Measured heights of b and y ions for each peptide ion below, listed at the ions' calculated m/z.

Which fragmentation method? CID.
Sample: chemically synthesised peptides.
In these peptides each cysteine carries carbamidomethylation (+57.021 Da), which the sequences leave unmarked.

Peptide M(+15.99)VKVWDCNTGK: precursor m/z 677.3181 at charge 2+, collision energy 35
204.13; 2 "y2",
247.11; 7 "b2",
305.18; 5 "y3",
375.21; 10 "b3",
419.22; 3 "y4",
474.27; 24 "b4",
490.22; 3 "y8++",
554.27; 38 "y9++",
575.75; 3 "b9++",
579.26; 86 "y5",
603.80; 4 "y10++",
604.27; 2 "b10++",
660.35; 14 "b5",
694.28; 26 "y6",
775.38; 55 "b6",
880.36; 100 "y7",
935.41; 2 "b7",
979.43; 67 "y8",
1049.45; 4 "b8",
1107.53; 22 "y9",
1150.50; 4 "b9",
1206.59; 1 "y10",
1207.52; 3 "b10"

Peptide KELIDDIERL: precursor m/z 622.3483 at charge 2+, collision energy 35
258.14; 13 "b2",
288.20; 11 "y2",
357.69; 2 "b6++",
371.23; 17 "b3",
417.25; 12 "y3",
484.31; 19 "b4",
493.78; 1 "y8++",
530.33; 63 "y4",
556.80; 49 "b9++",
558.30; 8 "y9++",
599.34; 43 "b5",
645.36; 58 "y5",
714.37; 34 "b6",
760.38; 96 "y6",
827.45; 7 "b7",
873.47; 65 "y7",
956.49; 11 "b8",
986.55; 100 "y8",
1112.59; 2 "b9",
1115.59; 84 "y9"

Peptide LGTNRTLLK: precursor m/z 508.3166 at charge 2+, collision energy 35
147.11; 6 "y1",
171.11; 1 "b2",
260.20; 14 "y2",
372.74; 2 "y6++",
373.28; 4 "y3",
378.72; 4 "b7++",
423.26; 15 "y7++",
435.26; 2 "b8++",
451.77; 29 "y8++",
474.33; 5 "y4",
542.30; 5 "b5",
630.43; 1 "y5",
643.35; 7 "b6",
744.47; 4 "y6",
756.44; 51 "b7",
845.52; 5 "y7",
869.52; 100 "b8",
902.54; 5 "y8"

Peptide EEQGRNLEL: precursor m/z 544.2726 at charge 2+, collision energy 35
259.09; 3 "b2",
261.14; 9 "y2",
357.66; 3 "b6++",
374.23; 4 "y3",
387.15; 2 "b3",
414.20; 5 "b7++",
415.23; 7 "y7++",
444.17; 1 "b4",
478.73; 100 "b8++",
488.27; 9 "y4",
600.27; 2 "b5",
644.37; 2 "y5",
701.39; 10 "y6",
714.32; 2 "b6",
827.40; 17 "b7",
829.45; 8 "y7",
956.44; 5 "b8"

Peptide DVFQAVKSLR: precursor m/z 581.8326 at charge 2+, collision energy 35
175.12; 3 "y1",
215.10; 6 "b2",
288.20; 4 "y2",
337.22; 3 "y6++",
362.17; 6 "b3",
375.24; 31 "y3",
401.25; 10 "y7++",
474.78; 100 "y8++",
490.23; 4 "b4",
503.33; 38 "y4",
524.32; 37 "y9++",
561.27; 18 "b5",
602.40; 37 "y5",
660.34; 6 "b6",
673.44; 59 "y6",
801.49; 24 "y7",
875.46; 2 "b8",
948.56; 13 "y8",
988.55; 2 "b9"

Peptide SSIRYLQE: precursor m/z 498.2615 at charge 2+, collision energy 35
148.06; 9 "y1",
175.07; 3 "b2",
276.12; 26 "y2",
288.16; 2 "b3",
360.71; 9 "b6++",
389.20; 5 "y3",
411.23; 18 "y6++",
424.73; 82 "b7++",
444.26; 17 "b4",
454.75; 12 "y7++",
552.27; 14 "y4",
607.32; 13 "b5",
708.37; 16 "y5",
720.40; 91 "b6",
821.45; 14 "y6",
848.46; 100 "b7"

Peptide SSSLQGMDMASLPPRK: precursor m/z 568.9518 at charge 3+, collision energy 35
175.07; 5 "b2",
200.64; 1 "y3++",
249.16; 3 "y4++",
262.10; 3 "b3",
375.19; 7 "b4",
384.74; 2 "y7++",
400.27; 2 "y3",
450.26; 7 "y8++",
497.32; 11 "y4",
503.25; 11 "b5",
507.77; 5 "y9++",
560.27; 37 "b6",
601.80; 100 "y11++",
610.40; 4 "y5",
665.83; 79 "y12++",
697.44; 4 "y6",
722.38; 56 "y13++",
765.89; 87 "y14++",
768.47; 5 "y7",
779.87; 9 "b15++",
806.33; 2 "b8",
809.41; 4 "y15++",
937.38; 1 "b9",
1008.41; 1 "b10"

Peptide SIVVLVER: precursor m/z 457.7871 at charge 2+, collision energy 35
175.12; 10 "y1",
201.12; 40 "b2",
300.19; 27 "b3",
304.16; 13 "y2",
357.73; 15 "y6++",
399.26; 23 "b4",
403.23; 34 "y3",
414.27; 3 "y7++",
512.34; 22 "b5",
516.31; 36 "y4",
611.41; 10 "b6",
615.38; 50 "y5",
714.45; 100 "y6",
740.46; 4 "b7"